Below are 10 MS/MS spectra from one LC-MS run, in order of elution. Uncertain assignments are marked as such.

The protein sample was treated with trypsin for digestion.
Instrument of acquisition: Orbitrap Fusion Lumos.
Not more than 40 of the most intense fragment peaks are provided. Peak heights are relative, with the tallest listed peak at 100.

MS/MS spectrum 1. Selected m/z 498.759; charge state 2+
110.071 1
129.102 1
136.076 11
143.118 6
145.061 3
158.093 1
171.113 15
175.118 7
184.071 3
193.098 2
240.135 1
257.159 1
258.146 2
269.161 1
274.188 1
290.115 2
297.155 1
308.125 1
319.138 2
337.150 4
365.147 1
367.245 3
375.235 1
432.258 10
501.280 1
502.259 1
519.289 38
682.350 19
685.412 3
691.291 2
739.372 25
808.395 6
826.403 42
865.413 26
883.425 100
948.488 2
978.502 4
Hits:
1. IGSGYSGTVR (99%)
Cleavages seen: 9 of 9
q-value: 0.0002
Order not fixed by the main ion series: none
Ion assignments:
y1 175.118
y2 274.188
y3 375.235
y4 432.258
y5 519.289
y6 682.350
y7 739.372
y8 826.403
y9 883.425
b2 171.113
b3 258.146
y1-NH3 158.093
y2-NH3 257.159
y5-H2O 501.280
y5-NH3 502.259
y8-H2O 808.395
y9-H2O 865.413
b3-H2O 240.135
b4-H2O 297.155
a2 143.118
internal GS 145.061
internal SGY-H2O 290.115
internal SGY 308.125
internal GSGY 365.147
Y immonium 136.076

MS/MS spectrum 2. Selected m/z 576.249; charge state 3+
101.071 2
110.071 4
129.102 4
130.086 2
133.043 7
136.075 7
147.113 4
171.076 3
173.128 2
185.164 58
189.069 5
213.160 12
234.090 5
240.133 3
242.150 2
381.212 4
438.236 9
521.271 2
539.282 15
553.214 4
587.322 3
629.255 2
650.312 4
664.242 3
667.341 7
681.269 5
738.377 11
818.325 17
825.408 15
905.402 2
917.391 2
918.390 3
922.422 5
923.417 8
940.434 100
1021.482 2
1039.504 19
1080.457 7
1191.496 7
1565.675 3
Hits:
1. C[Carbamidomethyl]TGSLQYVHQDC[Carbamidomethyl]MK (90%)
Cleavages seen: 6 of 13
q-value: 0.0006
Order not fixed by the main ion series: C1-Q6, D11-M13
Ion assignments:
y1 147.113
y4 553.214
y5 681.269
y6 818.325
y7 917.391
y8 1080.457
y1-H2O 129.102
y1-NH3 130.086
y5-NH3 664.242
y9-NH3 1191.496
a1 133.043
a2 234.090
Q immonium 101.071
H immonium 110.071
Y immonium 136.075

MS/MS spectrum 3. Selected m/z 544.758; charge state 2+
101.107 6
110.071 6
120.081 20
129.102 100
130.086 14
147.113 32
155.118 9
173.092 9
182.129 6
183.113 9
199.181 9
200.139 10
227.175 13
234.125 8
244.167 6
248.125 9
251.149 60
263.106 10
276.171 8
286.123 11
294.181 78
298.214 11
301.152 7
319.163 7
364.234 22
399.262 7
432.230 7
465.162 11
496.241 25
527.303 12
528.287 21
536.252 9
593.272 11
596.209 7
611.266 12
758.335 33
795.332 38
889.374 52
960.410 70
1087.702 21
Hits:
1. KAMFDSDFK (99%)
Cleavages seen: 7 of 8
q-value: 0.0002
Order not fixed by the main ion series: S6-D7
Ion assignments:
y1 147.113
y2 294.181
y4 496.241
y5 611.266
y6 758.335
y7 889.374
y8 960.410
b2 200.139
b5 593.272
b7 795.332
y1-H2O 129.102
y1-NH3 130.086
y2-H2O 276.171
b2-H2O 182.129
b2-NH3 183.113
a1 101.107
internal FDSD 465.162
F immonium 120.081

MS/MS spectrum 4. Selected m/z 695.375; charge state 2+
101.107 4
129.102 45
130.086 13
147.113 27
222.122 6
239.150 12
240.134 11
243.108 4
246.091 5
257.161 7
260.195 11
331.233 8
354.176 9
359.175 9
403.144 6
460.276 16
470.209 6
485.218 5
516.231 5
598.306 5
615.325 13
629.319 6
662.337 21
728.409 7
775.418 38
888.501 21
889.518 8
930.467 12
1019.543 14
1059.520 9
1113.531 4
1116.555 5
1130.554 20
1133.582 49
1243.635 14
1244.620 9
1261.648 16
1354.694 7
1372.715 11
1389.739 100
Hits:
1. KQNMILSDEAIK (99%)
Cleavages seen: 10 of 11
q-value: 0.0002
Order not fixed by the main ion series: S7-D8
Ion assignments:
y1 147.113
y2 260.195
y3 331.233
y4 460.276
y6 662.337
y7 775.418
y8 888.501
y9 1019.543
y10 1133.582
y11 1261.648
b2 257.161
b5 615.325
b6 728.409
b8 930.467
b9 1059.520
b10 1130.554
b11 1243.635
y1-H2O 129.102
y1-NH3 130.086
y10-NH3 1116.555
y11-NH3 1244.620
b2-H2O 239.150
b2-NH3 240.134
b3-NH3 354.176
b4-NH3 485.218
b5-NH3 598.306
b10-NH3 1113.531
a1 101.107
parent 1389.739
internal QN 243.108
internal NM 246.091
internal NMI 359.175
internal SDEA 403.144

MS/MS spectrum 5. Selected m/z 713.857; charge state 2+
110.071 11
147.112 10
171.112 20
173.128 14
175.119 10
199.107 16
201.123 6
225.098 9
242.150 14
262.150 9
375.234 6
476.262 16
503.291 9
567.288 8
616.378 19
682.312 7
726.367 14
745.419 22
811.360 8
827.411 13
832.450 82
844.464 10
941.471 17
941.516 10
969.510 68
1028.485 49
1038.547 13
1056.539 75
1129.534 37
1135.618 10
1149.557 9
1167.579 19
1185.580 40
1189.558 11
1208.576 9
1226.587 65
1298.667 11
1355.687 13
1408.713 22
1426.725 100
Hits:
1. LSPTSNTSYSLEK (99%)
Cleavages seen: 6 of 12
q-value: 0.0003
Order not fixed by the main ion series: L1-S2, S5-N6, S8-E12
Ion assignments:
y1 147.112
y6 726.367
y7 827.411
y9 1028.485
y10 1129.534
y11 1226.587
b2 201.123
y11-H2O 1208.576
a2 173.128

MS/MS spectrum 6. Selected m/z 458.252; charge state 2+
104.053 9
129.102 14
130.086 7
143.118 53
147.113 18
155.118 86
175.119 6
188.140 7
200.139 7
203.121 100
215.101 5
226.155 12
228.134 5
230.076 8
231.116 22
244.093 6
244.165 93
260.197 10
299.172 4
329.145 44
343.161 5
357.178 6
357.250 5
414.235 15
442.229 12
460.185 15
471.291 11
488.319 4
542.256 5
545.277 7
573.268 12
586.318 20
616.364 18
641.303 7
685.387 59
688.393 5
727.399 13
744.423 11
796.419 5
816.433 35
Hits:
1. VMVDNIPK (99%)
Cleavages seen: 7 of 7
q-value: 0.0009
Order not fixed by the main ion series: none
Ion assignments:
y1 147.113
y2 244.165
y3 357.250
y4 471.291
y5 586.318
y6 685.387
y7 816.433
b2 231.116
y1-H2O 129.102
y1-NH3 130.086
y2-H2O 226.155
a2 203.121
internal NI-CO 200.139
internal VD 215.101
internal NI 228.134
internal DN 230.076
internal VDN 329.145
internal DNI 343.161
internal VDNI 442.229
internal MVDN 460.185
M immonium 104.053

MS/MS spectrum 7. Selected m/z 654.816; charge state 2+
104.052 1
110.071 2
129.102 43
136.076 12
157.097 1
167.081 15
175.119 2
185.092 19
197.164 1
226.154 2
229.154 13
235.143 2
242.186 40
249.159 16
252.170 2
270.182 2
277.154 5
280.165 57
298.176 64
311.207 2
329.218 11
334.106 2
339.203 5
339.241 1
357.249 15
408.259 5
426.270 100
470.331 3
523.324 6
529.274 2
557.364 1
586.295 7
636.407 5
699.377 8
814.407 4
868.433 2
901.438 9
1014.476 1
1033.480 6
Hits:
1. YIMSDLGPQER (90%)
Cleavages seen: 7 of 10
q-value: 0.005
Order not fixed by the main ion series: Y1-I2, P8-E10
Ion assignments:
y1 175.119
y4 529.274
y5 586.295
y6 699.377
y7 814.407
y8 901.438
b2 277.154
y9-H2O 1014.476
a2 249.159
M immonium 104.052
Y immonium 136.076

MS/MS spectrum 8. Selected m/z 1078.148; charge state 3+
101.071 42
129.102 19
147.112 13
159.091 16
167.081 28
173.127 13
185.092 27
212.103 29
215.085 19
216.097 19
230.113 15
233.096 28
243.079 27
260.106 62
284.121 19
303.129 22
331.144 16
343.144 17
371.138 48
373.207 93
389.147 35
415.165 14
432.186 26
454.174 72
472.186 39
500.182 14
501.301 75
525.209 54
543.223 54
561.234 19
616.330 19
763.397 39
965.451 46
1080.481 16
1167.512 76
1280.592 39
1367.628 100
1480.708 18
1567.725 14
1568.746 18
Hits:
1. EMQTAMQISQSWDESLSLSDSDFDKPEK (99%)
Cleavages seen: 13 of 27
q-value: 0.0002
Order not fixed by the main ion series: E1-Q3, T4-A5, M6-S15, S21-D22, P26-E27
Ion assignments:
y1 147.112
y3 373.207
y4 501.301
y5 616.330
y6 763.397
y8 965.451
y9 1080.481
y10 1167.512
y11 1280.592
y12 1367.628
y13 1480.708
b3 389.147
b5 561.234
y1-H2O 129.102
b2-H2O 243.079
b3-H2O 371.138
b4-H2O 472.186
b5-H2O 543.223
a2 233.096
internal QT-H2O 212.103
internal SQ 216.097
internal QT 230.113
internal MQ 260.106
internal SQS 303.129
internal AMQ 331.144
Q immonium 101.071
W immonium 159.091

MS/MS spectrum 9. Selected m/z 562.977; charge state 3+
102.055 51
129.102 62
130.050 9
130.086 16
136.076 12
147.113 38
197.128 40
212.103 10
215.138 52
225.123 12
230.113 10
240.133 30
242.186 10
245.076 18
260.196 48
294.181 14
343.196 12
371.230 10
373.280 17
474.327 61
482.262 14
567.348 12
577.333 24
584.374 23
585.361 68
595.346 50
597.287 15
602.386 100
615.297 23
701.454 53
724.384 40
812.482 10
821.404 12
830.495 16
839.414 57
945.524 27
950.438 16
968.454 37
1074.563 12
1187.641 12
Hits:
1. ELEKLEDEVQTLLK (99%)
Cleavages seen: 10 of 13
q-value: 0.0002
Order not fixed by the main ion series: E1-K4
Ion assignments:
y1 147.113
y2 260.196
y3 373.280
y4 474.327
y5 602.386
y6 701.454
y7 830.495
y8 945.524
y9 1074.563
y10 1187.641
y1-H2O 129.102
y1-NH3 130.086
y2-H2O 242.186
y5-H2O 584.374
y5-NH3 585.361
y7-H2O 812.482
b2-H2O 225.123
b4-H2O 482.262
b5-H2O 595.346
b6-H2O 724.384
b7-H2O 839.414
b8-H2O 968.454
a1 102.055
a2 215.138
internal QT-H2O 212.103
internal QT 230.113
internal ED 245.076
internal QTL 343.196
internal LEK 371.230

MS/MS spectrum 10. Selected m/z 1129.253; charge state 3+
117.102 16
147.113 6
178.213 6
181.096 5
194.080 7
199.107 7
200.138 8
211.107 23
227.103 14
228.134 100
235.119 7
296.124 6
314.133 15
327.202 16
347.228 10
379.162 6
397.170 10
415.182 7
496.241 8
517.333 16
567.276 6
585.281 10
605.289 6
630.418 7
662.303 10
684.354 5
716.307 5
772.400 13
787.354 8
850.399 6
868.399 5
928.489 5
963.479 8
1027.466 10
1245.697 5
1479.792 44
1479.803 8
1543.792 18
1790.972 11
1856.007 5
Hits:
1. VQVSDPESTVAVAFTPTIPHC[Carbamidomethyl]SM[Oxidation]ATLIGLSIK (60%)
2. anything else (40%)
Ion assignments:
y1 147.113
y3 347.228
y5 517.333
y6 630.418
y14 1543.792
y14++ 772.400
b2 228.134
b3 327.202
y14-CH4SO 1479.792
y17-CH4SO 1790.972
b2-NH3 211.107
a2 200.138
internal TP-H2O 181.096
internal TP 199.107
internal PE 227.103
internal PH 235.119
internal PES-H2O 296.124
internal PES 314.133
internal PEST 415.182